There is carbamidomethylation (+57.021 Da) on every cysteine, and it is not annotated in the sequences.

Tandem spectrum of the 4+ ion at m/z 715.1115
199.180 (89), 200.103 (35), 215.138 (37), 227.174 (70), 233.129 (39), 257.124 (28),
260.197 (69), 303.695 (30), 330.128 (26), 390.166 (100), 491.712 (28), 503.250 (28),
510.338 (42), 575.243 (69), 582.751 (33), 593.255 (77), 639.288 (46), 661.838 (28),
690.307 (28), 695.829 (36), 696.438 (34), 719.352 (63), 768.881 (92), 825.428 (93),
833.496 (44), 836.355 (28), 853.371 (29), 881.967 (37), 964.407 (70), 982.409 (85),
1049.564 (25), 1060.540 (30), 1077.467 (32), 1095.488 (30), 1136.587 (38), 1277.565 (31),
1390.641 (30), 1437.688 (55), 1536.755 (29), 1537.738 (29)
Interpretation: QETSFPYEIIIVDDASTDHSVHIIK
Estimated probability: 99%
Monoisotopic mass: 2856.4182 Da
Precursor mass error: -0.4 ppm
Explained intensity: 75%
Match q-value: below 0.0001
Order not shown by the fragments: Q1-F5, D14-A15, T17-D18, S20-V21, H22-I23, I24-K25
Labelled peaks:
199.180,internal II-CO
227.174,internal II
260.197,y2
330.128,internal VDD
390.166,internal PYE
503.250,internal PYEI
510.338,y4
575.243,b5-H2O
593.255,b5
661.838,y12++
690.307,b6
696.438,y6
719.352,y13++
768.881,y14++
825.428,y15++
833.496,y7
836.355,b7-NH3
853.371,b7
881.967,y16++
964.407,b8-H2O
982.409,b8
1049.564,y9
1095.488,b9
1136.587,y10
1437.688,y13
1536.755,y14

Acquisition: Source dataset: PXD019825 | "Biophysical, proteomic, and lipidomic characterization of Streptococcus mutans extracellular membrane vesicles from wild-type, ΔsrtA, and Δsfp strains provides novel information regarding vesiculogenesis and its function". Sample source (organism): Streptococcus mutans serotype C. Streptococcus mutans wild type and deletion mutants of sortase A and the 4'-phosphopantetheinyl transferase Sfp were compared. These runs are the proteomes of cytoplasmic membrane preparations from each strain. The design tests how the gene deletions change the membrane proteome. Sample conditions: material: cytoplasmic membrane; medium: Terleckyj defined medium; genotype: srtA deletion. The proteins had been digested by trypsin. Instrument used: Q Exactive HF.